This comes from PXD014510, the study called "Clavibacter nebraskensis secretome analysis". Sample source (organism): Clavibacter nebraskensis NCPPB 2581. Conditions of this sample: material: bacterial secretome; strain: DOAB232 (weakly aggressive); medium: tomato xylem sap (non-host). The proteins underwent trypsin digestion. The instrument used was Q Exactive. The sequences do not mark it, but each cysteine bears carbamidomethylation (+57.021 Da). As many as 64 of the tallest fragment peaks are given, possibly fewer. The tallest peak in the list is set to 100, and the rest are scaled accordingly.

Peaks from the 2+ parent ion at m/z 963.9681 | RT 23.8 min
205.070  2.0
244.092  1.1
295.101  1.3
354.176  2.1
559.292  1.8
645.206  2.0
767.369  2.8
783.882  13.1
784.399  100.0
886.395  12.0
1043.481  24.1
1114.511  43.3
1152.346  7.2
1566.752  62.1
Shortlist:
* SSSVPAGQVAGSDPGAGANAAR [60%]
* something unlisted [40%]
Precursor neutral mass: 1925.922 Da
Fragment matches: 244.09 is b3-H2O, 354.18 is PAGQ internal, 559.29 is y6, 767.37 is y9-NH3, 783.88 is y18++, 784.40 is y9, 1043.48 is y12, 1114.51 is y13, 1566.75 is y18